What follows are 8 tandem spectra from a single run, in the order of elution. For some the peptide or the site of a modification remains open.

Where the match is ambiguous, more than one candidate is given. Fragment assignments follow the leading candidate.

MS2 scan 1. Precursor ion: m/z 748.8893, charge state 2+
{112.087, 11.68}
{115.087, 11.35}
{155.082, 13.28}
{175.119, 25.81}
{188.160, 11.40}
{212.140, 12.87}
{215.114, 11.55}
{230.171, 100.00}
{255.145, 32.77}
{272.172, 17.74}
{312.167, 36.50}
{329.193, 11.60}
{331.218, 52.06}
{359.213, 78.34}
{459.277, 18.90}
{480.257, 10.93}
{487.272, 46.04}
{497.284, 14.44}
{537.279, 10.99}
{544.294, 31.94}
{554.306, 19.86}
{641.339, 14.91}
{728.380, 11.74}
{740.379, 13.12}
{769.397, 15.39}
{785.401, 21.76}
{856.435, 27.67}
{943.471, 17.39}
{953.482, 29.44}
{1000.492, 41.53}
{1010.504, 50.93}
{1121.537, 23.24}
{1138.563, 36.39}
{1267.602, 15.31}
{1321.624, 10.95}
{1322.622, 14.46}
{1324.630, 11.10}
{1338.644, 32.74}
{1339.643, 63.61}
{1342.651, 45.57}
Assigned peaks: 112.087 (imm R-NH3); 155.082 (internal-GP); 175.119 (y1); 230.171 (intact tag); 255.145 (y2-NH3); 272.172 (y2); 312.167 (y3-NH3); 329.193 (y3); 331.218 (a1); 359.213 (b1); 459.277 (a2); 480.257 (y5-NH3); 487.272 (b2); 497.284 (y5); 537.279 (y6-NH3); 544.294 (b3); 554.306 (y6); 728.380 (b5); 740.379 (parent-NH3(2+)); 769.397 (y9); 785.401 (b6); 856.435 (b7); 943.471 (b8); 953.482 (y11); 1000.492 (b9); 1010.504 (y12); 1121.537 (y13-NH3); 1138.563 (y13)
Suggested sequence: (tmt)-EQGPSGASGPAGPR
Confidence in the match: confident

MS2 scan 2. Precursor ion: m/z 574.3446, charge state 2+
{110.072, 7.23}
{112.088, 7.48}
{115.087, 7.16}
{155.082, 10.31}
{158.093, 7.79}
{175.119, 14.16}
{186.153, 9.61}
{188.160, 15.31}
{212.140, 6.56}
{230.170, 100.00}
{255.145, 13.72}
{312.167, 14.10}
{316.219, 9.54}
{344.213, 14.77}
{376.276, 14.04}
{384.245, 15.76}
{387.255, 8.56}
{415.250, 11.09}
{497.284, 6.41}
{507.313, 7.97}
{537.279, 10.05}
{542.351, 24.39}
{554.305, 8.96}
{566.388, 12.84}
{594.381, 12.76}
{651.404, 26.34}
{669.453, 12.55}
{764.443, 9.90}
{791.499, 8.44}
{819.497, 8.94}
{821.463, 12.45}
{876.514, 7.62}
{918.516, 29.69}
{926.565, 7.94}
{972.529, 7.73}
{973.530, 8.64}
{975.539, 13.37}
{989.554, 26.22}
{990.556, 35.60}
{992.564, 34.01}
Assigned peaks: 112.088 (imm R-NH3); 158.093 (y1-NH3); 175.119 (y1); 230.170 (intact tag); 255.145 (y2-NH3); 312.167 (y3-NH3); 384.245 (b2); 497.284 (y5); 537.279 (y6-NH3); 554.305 (y6); 566.388 (a4); 594.381 (b4); 651.404 (b5); 764.443 (y8); 791.499 (a7); 819.497 (b7); 821.463 (y9); 876.514 (b8)
Suggested sequence: (tmt)-PGPIGPAGPR
Confidence in the match: confident

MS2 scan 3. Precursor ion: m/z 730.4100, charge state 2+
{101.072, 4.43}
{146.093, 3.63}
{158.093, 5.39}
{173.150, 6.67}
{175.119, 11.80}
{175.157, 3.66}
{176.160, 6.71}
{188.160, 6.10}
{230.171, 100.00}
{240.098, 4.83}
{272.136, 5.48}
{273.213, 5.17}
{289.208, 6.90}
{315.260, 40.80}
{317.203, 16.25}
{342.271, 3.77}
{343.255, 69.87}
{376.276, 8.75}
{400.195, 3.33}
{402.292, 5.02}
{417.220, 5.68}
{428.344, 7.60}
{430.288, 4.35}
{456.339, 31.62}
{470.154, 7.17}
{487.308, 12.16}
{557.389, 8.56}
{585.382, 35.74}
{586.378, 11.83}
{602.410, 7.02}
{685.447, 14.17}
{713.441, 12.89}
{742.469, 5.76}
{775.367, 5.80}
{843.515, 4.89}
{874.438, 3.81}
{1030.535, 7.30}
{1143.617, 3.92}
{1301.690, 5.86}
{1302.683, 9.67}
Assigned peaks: 101.072 (imm Q); 158.093 (y1-NH3); 175.119 (y1); 230.171 (intact tag); 272.136 (y2-NH3); 289.208 (a1); 317.203 (b1); 400.195 (y3-NH3); 402.292 (a2); 417.220 (y3); 430.288 (b2); 487.308 (b3); 586.378 (b4); 685.447 (b5); 742.469 (b6); 775.367 (y7); 843.515 (b7); 874.438 (y8); 1030.535 (y10); 1143.617 (y11)
Suggested sequence: (tmt)-SIGVVGTAEQNR
Confidence in the match: confident

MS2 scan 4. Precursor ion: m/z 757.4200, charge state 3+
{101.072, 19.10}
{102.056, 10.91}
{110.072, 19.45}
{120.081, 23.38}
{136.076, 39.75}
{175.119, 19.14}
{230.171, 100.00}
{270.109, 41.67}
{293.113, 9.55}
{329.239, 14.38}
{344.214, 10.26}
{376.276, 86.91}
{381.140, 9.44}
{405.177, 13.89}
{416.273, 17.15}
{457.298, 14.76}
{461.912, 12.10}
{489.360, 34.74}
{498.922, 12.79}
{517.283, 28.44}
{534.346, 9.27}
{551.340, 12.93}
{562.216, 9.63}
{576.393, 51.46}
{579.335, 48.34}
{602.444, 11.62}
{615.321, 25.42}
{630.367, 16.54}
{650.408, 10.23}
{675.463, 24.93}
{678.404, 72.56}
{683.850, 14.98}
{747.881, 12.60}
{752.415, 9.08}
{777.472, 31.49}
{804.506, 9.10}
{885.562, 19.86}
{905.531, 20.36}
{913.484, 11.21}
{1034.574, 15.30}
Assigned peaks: 101.072 (imm Q); 102.056 (imm E); 136.076 (imm Y); 230.171 (intact tag); 270.109 (internal-PGD); 293.113 (internal-YE); 329.239 (b1); 376.276 (y1); 416.273 (b2); 489.360 (y2); 551.340 (a3); 562.216 (internal-PGDYE); 576.393 (y3); 579.335 (b3); 650.408 (a4); 675.463 (y4); 678.404 (b4); 777.472 (b5); 804.506 (y5); 905.531 (b6); 1034.574 (b7)
Suggested sequence: (tmt)-VSYVVQEPGDYEVSIK(tmt)
Confidence in the match: confident

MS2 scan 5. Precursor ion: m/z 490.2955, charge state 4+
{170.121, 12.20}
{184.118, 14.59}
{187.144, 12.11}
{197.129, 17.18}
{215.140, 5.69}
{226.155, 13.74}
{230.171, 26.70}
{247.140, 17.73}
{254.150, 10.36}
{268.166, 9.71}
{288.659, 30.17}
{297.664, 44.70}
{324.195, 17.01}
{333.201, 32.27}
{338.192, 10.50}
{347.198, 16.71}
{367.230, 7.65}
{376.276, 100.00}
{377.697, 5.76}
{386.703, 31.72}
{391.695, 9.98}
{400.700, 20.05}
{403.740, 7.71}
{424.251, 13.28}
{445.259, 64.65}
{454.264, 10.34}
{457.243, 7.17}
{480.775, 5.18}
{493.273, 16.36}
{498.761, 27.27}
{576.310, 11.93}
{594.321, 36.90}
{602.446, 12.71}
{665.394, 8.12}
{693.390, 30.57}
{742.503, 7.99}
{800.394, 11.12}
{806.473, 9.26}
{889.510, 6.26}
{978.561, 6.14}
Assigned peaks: none
Suggested sequence: no peptide assigned

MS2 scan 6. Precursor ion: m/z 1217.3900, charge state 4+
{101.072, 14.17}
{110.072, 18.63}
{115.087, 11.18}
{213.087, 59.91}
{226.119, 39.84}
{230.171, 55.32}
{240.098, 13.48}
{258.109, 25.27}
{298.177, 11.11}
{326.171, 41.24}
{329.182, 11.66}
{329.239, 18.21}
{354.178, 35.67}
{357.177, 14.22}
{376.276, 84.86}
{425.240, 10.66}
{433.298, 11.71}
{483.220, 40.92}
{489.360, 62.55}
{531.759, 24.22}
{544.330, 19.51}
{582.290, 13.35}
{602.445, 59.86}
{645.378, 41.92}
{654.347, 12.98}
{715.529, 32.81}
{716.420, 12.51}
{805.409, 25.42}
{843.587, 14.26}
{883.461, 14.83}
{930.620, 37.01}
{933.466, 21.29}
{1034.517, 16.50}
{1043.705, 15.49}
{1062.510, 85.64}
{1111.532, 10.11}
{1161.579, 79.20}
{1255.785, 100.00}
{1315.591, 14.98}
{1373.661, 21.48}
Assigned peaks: 101.072 (imm Q); 110.072 (imm H); 213.087 (internal-PD); 226.119 (internal-QP); 230.171 (intact tag); 240.098 (internal-QE-H2O); 258.109 (internal-QE); 326.171 (internal-EVP); 329.182 (internal-ISQ); 329.239 (b1); 354.178 (internal-QPQ); 357.177 (internal-QEV); 376.276 (y1); 425.240 (internal-VPDI); 483.220 (internal-PQQE); 489.360 (y2); 544.330 (b3); 582.290 (internal-PQQEV); 602.445 (y3); 645.378 (b4); 654.347 (internal-PDISQL); 715.529 (y4); 805.409 (b5); 843.587 (y5); 930.620 (y6); 933.466 (b6); 1034.517 (a7); 1043.705 (y7); 1062.510 (b7); 1111.532 (b17(2+)); 1161.579 (b8); 1255.785 (y9); 1373.661 (b10)
Suggested sequence: (tmt)-VSQTC(cam)QEVPDIVQPC(cam)HNIHEEIGQPQQEVPDISQLLLK(tmt) picked at isotope +2
Confidence in the match: fairly confident

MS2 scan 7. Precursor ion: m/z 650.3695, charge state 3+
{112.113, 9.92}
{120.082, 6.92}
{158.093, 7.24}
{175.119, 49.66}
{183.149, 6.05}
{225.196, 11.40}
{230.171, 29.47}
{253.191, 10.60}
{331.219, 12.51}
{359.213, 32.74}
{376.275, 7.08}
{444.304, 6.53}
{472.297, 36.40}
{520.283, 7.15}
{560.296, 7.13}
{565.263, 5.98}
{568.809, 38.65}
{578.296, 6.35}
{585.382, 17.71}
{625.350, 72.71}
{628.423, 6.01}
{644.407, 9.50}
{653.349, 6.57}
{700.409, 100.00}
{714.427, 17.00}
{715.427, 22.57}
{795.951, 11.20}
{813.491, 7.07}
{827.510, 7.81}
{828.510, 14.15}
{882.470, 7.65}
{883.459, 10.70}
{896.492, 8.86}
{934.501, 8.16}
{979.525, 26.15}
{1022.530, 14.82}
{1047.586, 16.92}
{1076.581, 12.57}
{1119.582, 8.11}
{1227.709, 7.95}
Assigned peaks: none
Suggested sequence: no confident match

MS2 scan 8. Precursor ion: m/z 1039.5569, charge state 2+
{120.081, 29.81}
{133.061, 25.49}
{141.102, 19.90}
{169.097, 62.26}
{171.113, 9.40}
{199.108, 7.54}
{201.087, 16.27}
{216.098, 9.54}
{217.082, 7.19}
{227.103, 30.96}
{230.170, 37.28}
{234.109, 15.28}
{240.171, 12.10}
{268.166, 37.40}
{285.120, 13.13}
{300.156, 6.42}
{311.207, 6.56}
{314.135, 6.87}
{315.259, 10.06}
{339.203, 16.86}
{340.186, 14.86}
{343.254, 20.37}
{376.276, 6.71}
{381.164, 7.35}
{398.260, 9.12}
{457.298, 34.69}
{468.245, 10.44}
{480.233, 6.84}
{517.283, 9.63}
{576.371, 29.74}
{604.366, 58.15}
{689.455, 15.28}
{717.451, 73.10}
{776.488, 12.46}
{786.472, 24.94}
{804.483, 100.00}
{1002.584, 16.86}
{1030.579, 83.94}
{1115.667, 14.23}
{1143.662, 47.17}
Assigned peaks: 120.081 (imm F); 133.061 (y1); 141.102 (internal-PA-CO); 169.097 (internal-PA); 171.113 (internal-AV); 199.108 (internal-PE-CO); 201.087 (internal-AE); 216.098 (y2-H2O); 217.082 (y2-NH3); 227.103 (internal-PE); 230.170 (intact tag); 234.109 (y2); 268.166 (internal-PAV); 300.156 (internal-VAE); 314.135 (internal-SPE); 315.259 (a1); 339.203 (internal-PAVA); 340.186 (internal-PEL); 343.254 (b1); 457.298 (b2); 468.245 (internal-PAVAE); 576.371 (a3); 604.366 (b3); 689.455 (a4); 717.451 (b4); 776.488 (a5); 786.472 (b5-H2O); 804.483 (b5); 1002.584 (a7); 1030.579 (b7); 1115.667 (a8); 1143.662 (b8)
Suggested sequence: (tmt)-LNFLSPELPAVAEFSTN
Confidence in the match: confident

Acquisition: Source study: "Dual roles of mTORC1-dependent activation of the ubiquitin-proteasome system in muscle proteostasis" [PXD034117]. This one is from Mus musculus. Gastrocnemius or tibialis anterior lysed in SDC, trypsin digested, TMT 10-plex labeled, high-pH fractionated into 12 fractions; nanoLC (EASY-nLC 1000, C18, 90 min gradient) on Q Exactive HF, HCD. Sample details: material: skeletal muscle. The proteins underwent trypsin digestion. Measurements were performed with Q Exactive HF as the instrument.